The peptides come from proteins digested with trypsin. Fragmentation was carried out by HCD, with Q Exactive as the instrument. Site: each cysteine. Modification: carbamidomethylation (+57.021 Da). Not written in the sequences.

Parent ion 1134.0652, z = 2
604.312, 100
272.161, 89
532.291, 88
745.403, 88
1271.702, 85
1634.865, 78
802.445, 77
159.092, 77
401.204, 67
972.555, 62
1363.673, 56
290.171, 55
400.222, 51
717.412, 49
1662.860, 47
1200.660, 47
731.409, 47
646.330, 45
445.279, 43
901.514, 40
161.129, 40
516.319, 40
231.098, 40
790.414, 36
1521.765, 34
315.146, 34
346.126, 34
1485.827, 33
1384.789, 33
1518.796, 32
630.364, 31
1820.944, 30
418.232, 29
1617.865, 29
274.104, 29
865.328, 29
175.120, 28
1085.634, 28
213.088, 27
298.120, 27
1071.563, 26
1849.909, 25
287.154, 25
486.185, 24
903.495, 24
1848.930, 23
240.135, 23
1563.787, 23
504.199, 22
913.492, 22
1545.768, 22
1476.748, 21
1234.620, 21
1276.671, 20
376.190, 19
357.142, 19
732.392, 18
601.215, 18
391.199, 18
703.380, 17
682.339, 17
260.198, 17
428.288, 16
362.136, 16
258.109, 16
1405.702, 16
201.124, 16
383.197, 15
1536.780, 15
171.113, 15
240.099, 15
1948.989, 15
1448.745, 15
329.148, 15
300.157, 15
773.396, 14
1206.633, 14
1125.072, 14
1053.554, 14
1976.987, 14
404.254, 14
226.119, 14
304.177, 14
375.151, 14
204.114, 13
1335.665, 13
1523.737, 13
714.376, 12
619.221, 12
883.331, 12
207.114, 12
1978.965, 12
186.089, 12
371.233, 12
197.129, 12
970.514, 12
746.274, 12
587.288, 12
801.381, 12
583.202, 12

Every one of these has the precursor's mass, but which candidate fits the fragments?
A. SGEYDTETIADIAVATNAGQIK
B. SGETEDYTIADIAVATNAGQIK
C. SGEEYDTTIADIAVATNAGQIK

Best fit: B

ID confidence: confident, 99%
Ion assignments:
272.161	VAT internal
1271.702	y13
802.445	y8
401.204	TIAD internal
972.555	y10
1200.660	y12
731.409	y7
445.279	y4
901.514	y9
516.319	y5
346.126	TED internal
1485.827	y15
1384.789	y14
630.364	y6
274.104	b3
865.328	b8-H2O
1085.634	y11
486.185	b5-H2O
504.199	b5
357.142	b4-H2O
601.215	b6-H2O
260.198	y2
300.157	IAD internal
1125.072	p-H2O++
1976.987	y19-NH3
375.151	b4
714.376	y7-NH3
619.221	b6
883.331	b8
371.233	y3-NH3
Likely co-fragmented peptide: FKDFIVLEGETTIEEIKEK/2 at m/z 1134.61, with b3 391.199, y3 404.254, y11 1276.671, y12 1405.702, y13 1518.796, y14 1617.865